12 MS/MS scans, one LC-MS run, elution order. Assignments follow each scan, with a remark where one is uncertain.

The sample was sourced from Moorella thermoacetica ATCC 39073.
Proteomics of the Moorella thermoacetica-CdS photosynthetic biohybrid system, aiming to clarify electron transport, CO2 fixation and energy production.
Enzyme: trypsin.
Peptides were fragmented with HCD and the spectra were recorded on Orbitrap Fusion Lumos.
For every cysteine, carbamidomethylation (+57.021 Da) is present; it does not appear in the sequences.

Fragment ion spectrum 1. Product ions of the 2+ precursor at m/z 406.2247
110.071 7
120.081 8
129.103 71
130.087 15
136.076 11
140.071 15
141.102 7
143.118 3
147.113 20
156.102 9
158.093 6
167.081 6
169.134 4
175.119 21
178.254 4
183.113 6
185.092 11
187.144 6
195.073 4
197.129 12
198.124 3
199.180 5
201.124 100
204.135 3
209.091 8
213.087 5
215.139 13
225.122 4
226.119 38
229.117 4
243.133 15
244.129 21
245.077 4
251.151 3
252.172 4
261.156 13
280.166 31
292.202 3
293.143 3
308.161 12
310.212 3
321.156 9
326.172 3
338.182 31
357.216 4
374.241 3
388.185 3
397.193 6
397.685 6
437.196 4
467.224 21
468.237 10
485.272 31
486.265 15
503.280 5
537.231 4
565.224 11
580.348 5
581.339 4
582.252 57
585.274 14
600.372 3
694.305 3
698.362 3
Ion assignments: -
Best candidate: no reliable match
Measured neutral mass: 810.435 Da

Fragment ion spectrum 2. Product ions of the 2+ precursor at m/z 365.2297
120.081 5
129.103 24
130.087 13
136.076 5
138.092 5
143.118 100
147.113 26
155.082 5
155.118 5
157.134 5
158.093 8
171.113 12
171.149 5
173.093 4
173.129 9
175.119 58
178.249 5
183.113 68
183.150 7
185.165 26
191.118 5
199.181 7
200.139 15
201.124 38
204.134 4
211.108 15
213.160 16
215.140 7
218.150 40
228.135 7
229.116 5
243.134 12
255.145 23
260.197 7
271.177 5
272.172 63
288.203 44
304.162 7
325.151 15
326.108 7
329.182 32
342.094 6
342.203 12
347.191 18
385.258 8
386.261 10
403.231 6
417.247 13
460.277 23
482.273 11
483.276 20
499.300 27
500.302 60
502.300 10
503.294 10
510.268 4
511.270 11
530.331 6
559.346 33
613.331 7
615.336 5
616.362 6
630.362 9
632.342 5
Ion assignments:
- 147.11: y(1)
- 218.15: y(2)
- 347.19: y(3)
- 460.28: y(4)
- 559.35: y(5)
- 171.11: b(2)
- 129.10: y(1)-H2O
- 130.09: y(1)-NH3
- 200.14: y(2)-H2O
- 201.12: y(2)-NH3
- 329.18: y(3)-H2O
- 143.12: a(2)
- 342.20: int. VIE
Best candidate: GIVIEAK (fairly confident)
Formula: C33H60N8O10
Measured neutral mass: 728.445 Da
Order not fixed by the main ion series: G1-I2

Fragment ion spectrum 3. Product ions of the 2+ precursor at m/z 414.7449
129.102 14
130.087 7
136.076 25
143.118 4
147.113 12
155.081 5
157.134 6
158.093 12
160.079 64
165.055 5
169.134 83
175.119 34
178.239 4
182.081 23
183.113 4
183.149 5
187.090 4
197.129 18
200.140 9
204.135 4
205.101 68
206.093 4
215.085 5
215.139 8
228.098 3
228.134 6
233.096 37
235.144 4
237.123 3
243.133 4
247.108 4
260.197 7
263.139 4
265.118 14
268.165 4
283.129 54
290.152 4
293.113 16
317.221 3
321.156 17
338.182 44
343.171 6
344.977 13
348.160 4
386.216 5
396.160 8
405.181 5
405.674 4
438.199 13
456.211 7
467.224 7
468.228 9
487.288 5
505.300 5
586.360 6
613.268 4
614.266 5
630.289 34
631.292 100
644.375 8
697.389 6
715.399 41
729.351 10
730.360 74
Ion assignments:
- 147.11: y(1)
- 260.20: y(2)
- 456.21: b(4)
- 129.10: y(1)-H2O
- 130.09: y(1)-NH3
- 438.20: b(4)-H2O
Best candidate: KDPDLLK (doubtful)
Measured neutral mass: 827.475 Da

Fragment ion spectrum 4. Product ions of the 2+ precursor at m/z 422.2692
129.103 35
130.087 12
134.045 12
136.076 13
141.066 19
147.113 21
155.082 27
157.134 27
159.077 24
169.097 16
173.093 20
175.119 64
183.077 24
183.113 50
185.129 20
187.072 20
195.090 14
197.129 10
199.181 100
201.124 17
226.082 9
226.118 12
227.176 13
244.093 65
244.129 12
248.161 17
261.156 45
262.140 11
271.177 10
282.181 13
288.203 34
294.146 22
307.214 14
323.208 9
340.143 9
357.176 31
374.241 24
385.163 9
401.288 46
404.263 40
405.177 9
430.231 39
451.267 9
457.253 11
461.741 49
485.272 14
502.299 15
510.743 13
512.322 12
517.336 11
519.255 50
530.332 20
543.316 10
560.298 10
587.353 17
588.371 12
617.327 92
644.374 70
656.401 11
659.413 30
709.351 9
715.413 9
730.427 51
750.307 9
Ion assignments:
- 147.11: y(1)
- 248.16: y(2)
- 517.34: y(5)
- 588.37: y(6)
- 659.41: y(7)
- 185.13: b(2)
- 129.10: y(1)-H2O
- 130.09: y(1)-NH3
- 157.13: a(2)
Best candidate: IAAALGVTK (leaning)
Measured neutral mass: 842.524 Da

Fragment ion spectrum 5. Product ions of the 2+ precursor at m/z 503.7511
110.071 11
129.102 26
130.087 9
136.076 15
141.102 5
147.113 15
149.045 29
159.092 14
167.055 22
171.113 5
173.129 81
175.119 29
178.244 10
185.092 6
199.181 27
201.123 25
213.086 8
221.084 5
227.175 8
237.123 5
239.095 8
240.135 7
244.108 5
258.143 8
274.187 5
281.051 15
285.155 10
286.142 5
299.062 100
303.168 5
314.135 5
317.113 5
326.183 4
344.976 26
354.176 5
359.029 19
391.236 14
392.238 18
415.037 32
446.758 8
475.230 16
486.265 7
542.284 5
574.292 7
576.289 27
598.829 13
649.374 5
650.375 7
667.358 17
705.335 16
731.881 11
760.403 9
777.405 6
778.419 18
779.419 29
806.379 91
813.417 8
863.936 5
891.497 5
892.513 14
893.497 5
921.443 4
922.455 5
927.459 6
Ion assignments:
- 175.12: y(1)
- 576.29: y(4)
- 705.34: y(5)
- 806.38: y(6)
- 201.12: b(2)
- 173.13: a(2)
- 159.09: immonium W
Best candidate: TVTETWNR (leaning)
Measured neutral mass: 1005.488 Da

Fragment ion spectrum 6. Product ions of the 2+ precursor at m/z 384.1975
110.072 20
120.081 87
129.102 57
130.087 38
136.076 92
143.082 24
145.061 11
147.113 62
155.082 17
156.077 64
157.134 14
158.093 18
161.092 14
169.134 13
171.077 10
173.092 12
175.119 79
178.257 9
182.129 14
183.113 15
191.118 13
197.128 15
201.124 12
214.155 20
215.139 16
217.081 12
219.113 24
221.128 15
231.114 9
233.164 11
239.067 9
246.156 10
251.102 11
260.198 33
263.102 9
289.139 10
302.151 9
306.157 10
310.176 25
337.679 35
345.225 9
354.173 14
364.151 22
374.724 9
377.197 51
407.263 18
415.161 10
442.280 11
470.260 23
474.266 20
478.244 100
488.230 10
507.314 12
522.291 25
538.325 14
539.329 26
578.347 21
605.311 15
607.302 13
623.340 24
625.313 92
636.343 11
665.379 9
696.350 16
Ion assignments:
- 147.11: y(1)
- 260.20: y(2)
- 407.26: y(3)
- 522.29: y(4)
- 623.34: y(5)
- 145.06: b(2)
- 129.10: y(1)-H2O
- 130.09: y(1)-NH3
- 120.08: immonium F
Best candidate: GSTDFIK (leaning)
Measured neutral mass: 766.380 Da

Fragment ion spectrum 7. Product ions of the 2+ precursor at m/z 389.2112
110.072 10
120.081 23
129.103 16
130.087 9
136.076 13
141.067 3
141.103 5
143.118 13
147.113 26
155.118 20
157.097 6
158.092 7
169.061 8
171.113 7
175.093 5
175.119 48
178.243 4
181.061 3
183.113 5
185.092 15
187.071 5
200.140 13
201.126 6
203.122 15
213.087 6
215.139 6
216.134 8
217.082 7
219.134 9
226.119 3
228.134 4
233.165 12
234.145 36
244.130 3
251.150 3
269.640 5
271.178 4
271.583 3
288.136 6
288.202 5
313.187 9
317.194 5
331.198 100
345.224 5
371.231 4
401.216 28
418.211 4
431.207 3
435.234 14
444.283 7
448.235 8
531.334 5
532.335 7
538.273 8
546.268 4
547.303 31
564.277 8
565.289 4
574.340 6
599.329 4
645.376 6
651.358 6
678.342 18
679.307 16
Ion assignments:
- 147.11: y(1)
- 234.15: y(2)
- 331.20: y(3)
- 444.28: y(4)
- 187.07: b(2)
- 129.10: y(1)-H2O
- 130.09: y(1)-NH3
- 216.13: y(2)-H2O
- 313.19: y(3)-H2O
- 169.06: b(2)-H2O
- 120.08: immonium F
Best candidate: EGFIPSK (fairly confident)
Formula: C36H56N8O11
Protein: CRISPR-associated protein CXXC-CXXC domain-containing protein (Moth_1732, Q2RHQ6)
Measured neutral mass: 776.408 Da
Order not fixed by the main ion series: E1-G2

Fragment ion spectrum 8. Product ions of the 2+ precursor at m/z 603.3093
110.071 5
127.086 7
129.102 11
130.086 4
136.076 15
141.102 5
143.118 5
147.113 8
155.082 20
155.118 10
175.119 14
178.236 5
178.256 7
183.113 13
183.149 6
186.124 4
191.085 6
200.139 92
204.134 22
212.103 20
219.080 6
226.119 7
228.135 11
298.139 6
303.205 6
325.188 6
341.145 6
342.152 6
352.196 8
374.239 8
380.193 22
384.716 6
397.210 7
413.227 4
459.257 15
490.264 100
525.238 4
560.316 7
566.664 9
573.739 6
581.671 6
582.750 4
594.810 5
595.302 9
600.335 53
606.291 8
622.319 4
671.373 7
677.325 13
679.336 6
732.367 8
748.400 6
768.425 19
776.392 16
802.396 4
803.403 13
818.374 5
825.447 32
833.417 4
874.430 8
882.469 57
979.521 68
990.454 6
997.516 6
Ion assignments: -
Best candidate: unidentified
Measured neutral mass: 1204.604 Da
Seems to contain ions of: NLPGGPAPEAVGK, 2+, precursor 603.83. Ions: y(1) 147.11, y(2) 204.13, b(2) 228.14, y(3) 303.21, b(3) 325.19, y(4) 374.24, y(6) 600.34, y(7) 671.37, y(8) 768.43, y(9) 825.45, b(9) 833.42, y(10) 882.47, y(11) 979.52

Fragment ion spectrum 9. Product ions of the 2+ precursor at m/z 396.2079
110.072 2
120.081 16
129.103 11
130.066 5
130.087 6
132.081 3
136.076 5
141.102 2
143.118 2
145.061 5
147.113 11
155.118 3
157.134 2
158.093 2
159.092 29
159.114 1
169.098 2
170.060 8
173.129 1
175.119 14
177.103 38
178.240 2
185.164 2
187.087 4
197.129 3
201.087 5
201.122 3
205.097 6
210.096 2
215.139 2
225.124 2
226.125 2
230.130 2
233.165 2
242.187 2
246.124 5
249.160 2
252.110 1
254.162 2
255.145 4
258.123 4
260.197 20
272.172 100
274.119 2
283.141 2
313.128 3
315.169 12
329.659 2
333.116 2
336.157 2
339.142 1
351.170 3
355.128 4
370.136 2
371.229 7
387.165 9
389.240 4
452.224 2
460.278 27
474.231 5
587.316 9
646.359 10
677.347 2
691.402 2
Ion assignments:
- 175.12: y(1)
- 272.17: y(2)
- 474.23: y(4)
- 587.32: y(5)
- 205.10: b(2)
- 158.09: y(1)-NH3
- 254.16: y(2)-H2O
- 255.15: y(2)-NH3
- 187.09: b(2)-H2O
- 177.10: a(2)
- 173.13: int. LS-CO
- 201.12: int. LS
- 120.08: immonium F
Best candidate: GFLSDPR (tentative); GSWAELK selected as M+1 (doubtful)
Measured neutral mass: 790.401 Da

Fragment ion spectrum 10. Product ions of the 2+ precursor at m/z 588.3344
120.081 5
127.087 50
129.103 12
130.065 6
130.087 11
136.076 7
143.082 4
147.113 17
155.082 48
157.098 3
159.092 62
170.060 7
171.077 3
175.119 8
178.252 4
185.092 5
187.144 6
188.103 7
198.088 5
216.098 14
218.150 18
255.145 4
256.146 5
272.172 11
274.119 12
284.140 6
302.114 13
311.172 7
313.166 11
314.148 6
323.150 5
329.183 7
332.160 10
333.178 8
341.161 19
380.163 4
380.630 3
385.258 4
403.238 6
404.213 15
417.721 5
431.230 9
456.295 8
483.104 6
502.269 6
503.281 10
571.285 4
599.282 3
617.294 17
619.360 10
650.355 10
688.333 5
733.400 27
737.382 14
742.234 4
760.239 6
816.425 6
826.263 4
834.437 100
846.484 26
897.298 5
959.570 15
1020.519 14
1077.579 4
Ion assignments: -
Best candidate: no peptide assigned
Measured neutral mass: 1174.654 Da
Seems to contain ions of: GPWPSFVADAK, 2+, precursor 587.80. Ions: y(1) 147.11, b(2) 155.08, y(2) 218.15, y(3) 333.18, b(3) 341.16, y(4) 404.21, y(5) 503.28, y(6) 650.36, y(7) 737.38, y(8) 834.44, y(9) 1020.52

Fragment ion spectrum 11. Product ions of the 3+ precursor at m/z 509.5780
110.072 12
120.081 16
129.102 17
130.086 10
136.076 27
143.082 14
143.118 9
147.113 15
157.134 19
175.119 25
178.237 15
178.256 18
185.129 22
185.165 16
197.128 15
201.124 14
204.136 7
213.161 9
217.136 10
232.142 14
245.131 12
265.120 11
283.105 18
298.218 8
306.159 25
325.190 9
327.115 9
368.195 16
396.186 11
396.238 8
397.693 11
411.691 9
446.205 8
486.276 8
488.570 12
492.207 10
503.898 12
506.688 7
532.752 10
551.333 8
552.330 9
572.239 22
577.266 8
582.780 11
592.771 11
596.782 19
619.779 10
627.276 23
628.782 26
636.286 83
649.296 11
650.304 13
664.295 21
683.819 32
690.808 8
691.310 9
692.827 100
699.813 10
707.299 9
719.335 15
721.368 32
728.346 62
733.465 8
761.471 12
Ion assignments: -
Best candidate: unassigned
Measured neutral mass: 1525.712 Da

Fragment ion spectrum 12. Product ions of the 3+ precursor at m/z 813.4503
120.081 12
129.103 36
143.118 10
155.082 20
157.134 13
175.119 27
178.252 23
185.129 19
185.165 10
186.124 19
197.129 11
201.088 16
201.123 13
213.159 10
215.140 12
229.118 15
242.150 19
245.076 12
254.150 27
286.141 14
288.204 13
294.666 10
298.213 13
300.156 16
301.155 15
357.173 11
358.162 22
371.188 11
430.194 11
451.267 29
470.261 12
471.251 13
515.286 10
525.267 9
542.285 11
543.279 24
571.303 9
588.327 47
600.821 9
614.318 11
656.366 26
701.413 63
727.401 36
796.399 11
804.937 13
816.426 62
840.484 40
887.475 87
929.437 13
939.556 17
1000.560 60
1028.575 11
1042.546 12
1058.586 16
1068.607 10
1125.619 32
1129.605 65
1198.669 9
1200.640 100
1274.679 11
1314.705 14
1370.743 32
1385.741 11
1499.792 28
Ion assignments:
- 175.12: y(1)
- 288.20: y(2)
- 451.27: y(3)
- 588.33: y(4)
- 294.67: y(4)^2
- 701.41: y(5)
- 887.48: y(7)
- 1000.56: y(8)
- 1129.61: y(9)
- 1200.64: y(10)
- 600.82: y(10)^2
- 1370.74: y(12)
- 1499.79: y(13)
- 186.12: b(2)
- 301.16: b(3)
- 430.19: b(4)
- 543.28: b(5)
- 656.37: b(6)
- 727.40: b(7)
- 840.48: b(8)
- 939.56: b(9)
- 1068.61: b(10)
- 1125.62: b(11)
- 571.30: y(4)-NH3
- 525.27: b(5)-H2O
- 515.29: a(5)
- 157.13: int. LA-CO
- 185.13: int. LA
- 185.17: int. LV-CO
- 201.09: int. AE
- 201.12: int. VE-CO
- 213.16: int. LV
- 229.12: int. VE
- 242.15: int. GIA
- 245.08: int. DE
- 286.14: int. VEG
- 298.21: int. LLA
- 300.16: int. EGI
- 358.16: int. DEL
Best candidate: GKDELLALVEGIAELADIHYIR (fairly confident)
Formula: C110H180N28O34
Measured neutral mass: 2437.329 Da
Order not fixed by the main ion series: G1-K2, A16-D17